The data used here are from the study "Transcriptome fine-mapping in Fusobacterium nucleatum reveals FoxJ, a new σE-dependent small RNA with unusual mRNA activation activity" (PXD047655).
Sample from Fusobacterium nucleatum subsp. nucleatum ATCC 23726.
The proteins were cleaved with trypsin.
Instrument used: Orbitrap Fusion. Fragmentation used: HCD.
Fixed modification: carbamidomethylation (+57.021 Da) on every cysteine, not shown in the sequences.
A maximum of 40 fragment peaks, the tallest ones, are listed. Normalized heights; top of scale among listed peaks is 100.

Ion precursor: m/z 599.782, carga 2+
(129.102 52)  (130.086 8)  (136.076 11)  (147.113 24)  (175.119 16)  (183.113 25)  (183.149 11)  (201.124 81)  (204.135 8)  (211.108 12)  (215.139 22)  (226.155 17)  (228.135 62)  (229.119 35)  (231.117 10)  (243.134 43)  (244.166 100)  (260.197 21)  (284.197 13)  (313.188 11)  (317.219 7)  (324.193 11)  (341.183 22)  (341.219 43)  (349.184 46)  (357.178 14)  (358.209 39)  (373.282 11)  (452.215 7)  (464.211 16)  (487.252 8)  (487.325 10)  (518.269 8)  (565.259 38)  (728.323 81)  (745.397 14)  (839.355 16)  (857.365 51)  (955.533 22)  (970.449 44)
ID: EVLEYTDSSR (secure)
Modified residues: none; Molecular formula: C50H79N13O21; Calculated monoisotopic mass: 1197.5513 Da; Matched intensity: 48%; Bonds covered: 7 of 9; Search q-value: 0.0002; Protein match: MORN repeat protein (HMPREF0397_2086, D5RFV1); Protein positions: 223-232; Neutral mass: 1197.549 Da
Fragment assignments: 136.076 imm Y, 175.119 y1, 201.124 a2, 211.108 b2-H2O, 215.139 internal-LE-CO, 229.119 b2, 243.134 internal-LE, 324.193 b3-H2O, 349.184 y3, 464.211 y4, 565.259 y5, 728.323 y6, 839.355 y7-H2O, 857.365 y7, 970.449 y8